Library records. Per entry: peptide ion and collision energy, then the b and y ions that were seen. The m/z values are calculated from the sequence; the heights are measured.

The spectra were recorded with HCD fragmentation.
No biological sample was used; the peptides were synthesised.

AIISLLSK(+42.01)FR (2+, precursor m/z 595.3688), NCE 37
892.525(100) y7
692.409(66) y5
579.325(54) y4
1005.609(45) y8
185.128(44) b2
805.493(32) y6
492.293(11) y3
175.119(10) y1
385.245(10) b4
322.187(9) y2
298.213(8) b3
498.329(2) b5
346.708(1) y5 2+

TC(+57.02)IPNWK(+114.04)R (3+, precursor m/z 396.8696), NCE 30
262.086(100) b2
407.720(51) y5 2+
603.336(51) y3
417.257(38) y2
814.432(37) y5
175.119(36) y1
717.379(31) y4
375.170(30) b3
302.172(4) y3 2+
472.222(4) b4
464.262(3) y6 2+
359.193(1) y4 2+

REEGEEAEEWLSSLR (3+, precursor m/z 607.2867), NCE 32
462.267(100) y4
575.351(67) y5
1059.422(45) b9
730.300(41) b6
761.430(39) y6
801.337(28) b7
930.380(27) b8
601.258(20) b5
375.235(19) y3
890.473(19) y7
175.119(12) y1
1245.502(8) b10
415.194(6) b3
1019.516(6) y8
288.203(4) y2
472.215(4) b4
623.255(4) b10 2+
365.654(3) b6 2+
401.172(3) b7 2+
465.694(3) b8 2+
286.151(2) b2
381.219(2) y6 2+
530.215(1) b9 2+
1090.553(1) y9

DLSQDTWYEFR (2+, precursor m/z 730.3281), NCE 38
322.187(100) y2
229.118(61) b2
901.420(60) y6
614.293(58) y4
1016.447(52) y7
175.119(46) y1
800.373(39) y5
451.230(31) y3
1231.538(27) y9
1144.506(13) y8
316.150(9) b3
444.209(1) b4

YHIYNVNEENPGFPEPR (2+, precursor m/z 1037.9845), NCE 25
301.130(100) b2
414.214(83) b3
498.267(56) y4
799.410(50) y7
1661.755(33) y14
272.172(32) y2
1285.581(32) y11
790.388(29) b6
1276.559(23) b10
1774.839(23) y15
577.277(19) b4
1498.692(19) y13
913.453(17) y8
691.320(15) b5
1577.702(14) b13
1042.495(13) y9
956.453(12) y16 2+
1384.649(12) y12
1162.516(11) b9
1033.474(9) b8
1171.538(8) y10
645.336(7) y5
904.431(7) b7
702.357(5) y6
1803.797(5) b15
887.923(3) y15 2+
175.119(2) y1
401.214(2) y3
1373.612(2) b11
1430.634(2) b12

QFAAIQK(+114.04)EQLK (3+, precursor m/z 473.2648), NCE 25
759.436(100) y5
571.830(73) y9 2+
500.793(72) y7 2+
517.298(63) y4
444.251(53) y6 2+
887.495(53) y6
536.311(51) y8 2+
147.113(43) y1
380.222(36) y5 2+
418.208(25) b4
260.197(22) y2
645.364(20) y10 2+
388.255(16) y3
531.293(11) b5
1000.579(10) y7
347.171(9) b3
276.134(8) b2

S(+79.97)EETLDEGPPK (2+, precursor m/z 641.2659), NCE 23
856.441(100) y8
642.309(53) y6
755.393(33) y7
985.484(32) y9
341.218(24) y3
398.240(23) y4
527.282(16) y5
297.048(13) b2
426.091(13) b3
527.138(10) b4
493.245(8) y9 2+
147.113(7) y1

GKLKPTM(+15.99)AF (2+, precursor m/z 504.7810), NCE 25
422.241(100) b8 2+
823.438(90) y7
582.259(83) y5
186.124(67) b2
710.354(39) y6
427.303(38) b4
237.123(36) y2
166.086(34) y1
772.439(34) b7
299.208(29) b3
843.476(29) b8
386.723(27) b7 2+
384.159(6) y3
625.403(6) b6
476.270(4) y8 2+
485.206(4) y4
524.355(2) b5

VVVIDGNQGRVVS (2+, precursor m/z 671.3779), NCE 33
199.144(100) b2
931.459(64) y9
1044.543(46) y10
816.432(43) y8
298.213(40) b3
1143.612(37) y11
517.309(11) y5
1038.569(7) b10
759.411(6) y7
645.368(5) y6
205.118(4) y2
519.788(3) b10 2+
1137.637(3) b11
411.297(2) b4
460.288(2) y4
522.775(2) y10 2+
1242.680(2) y12

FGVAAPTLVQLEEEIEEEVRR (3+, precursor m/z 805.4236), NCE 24
985.015(100) y16 2+
1056.053(30) y18 2+
1020.534(24) y17 2+
446.240(20) b5
304.166(19) b3
375.203(14) b4
205.097(13) b2
829.423(3) y13 2+
1134.098(3) y20 2+
936.489(2) y15 2+
1105.587(2) y19 2+
779.889(1) y12 2+
885.965(1) y14 2+

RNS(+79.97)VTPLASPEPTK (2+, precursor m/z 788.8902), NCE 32
345.213(100) y3
147.113(45) y1
571.309(35) y5
939.515(31) y9
1232.567(24) b11
658.341(17) y6
1040.562(14) y10
919.440(11) b8
248.160(10) y2
848.403(10) b7
1139.631(9) y11
729.378(8) y7
271.151(7) b2
638.266(7) b5
1006.472(7) b9
438.150(5) b3

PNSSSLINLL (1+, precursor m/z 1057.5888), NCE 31
586.283(100) b6
299.135(52) b3
699.367(47) b7
926.494(46) b9
386.167(42) b4
212.103(41) b2
813.410(37) b8
473.199(35) b5

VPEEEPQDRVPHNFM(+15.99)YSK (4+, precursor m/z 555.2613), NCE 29
706.990(100) y17 3+
674.639(35) y16 3+
545.596(27) y13 3+
817.891(27) y13 2+
631.625(22) y15 3+
199.108(14) y3 2+
805.355(14) y6
540.751(13) b9 2+
691.312(11) y5
946.933(11) y15 2+
197.128(8) b2
147.113(7) y1
520.237(6) y8 2+
647.822(6) y10 2+
882.412(6) y14 2+
1011.455(6) y16 2+
397.208(5) y3
544.244(5) y4
590.286(5) b10 2+
234.145(4) y2
326.171(2) b3
403.181(2) y6 2+
432.217(2) y10 3+
471.897(2) b12 3+
588.611(2) y14 3+
705.335(2) y11 2+
769.364(2) y12 2+
809.368(2) b7
911.415(2) b15 2+
1039.467(2) y8
1080.496(2) b9
509.911(1) b13 3+
558.934(1) b14 3+
584.256(1) b5
942.414(1) y7

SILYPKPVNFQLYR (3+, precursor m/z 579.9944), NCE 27
631.356(100) y10 2+
201.123(65) b2
769.430(60) y12 2+
1036.557(49) y8
712.888(46) y11 2+
314.207(28) b3
518.782(17) y8 2+
582.830(17) y9 2+
451.266(9) y3
579.325(9) y4
726.393(7) y5
840.436(5) y6
1261.705(5) y10
338.182(4) y2
175.119(3) y1
477.271(3) b4
574.324(3) b5
363.700(2) y5 2+
1012.583(2) b9
1164.652(2) y9
939.505(1) y7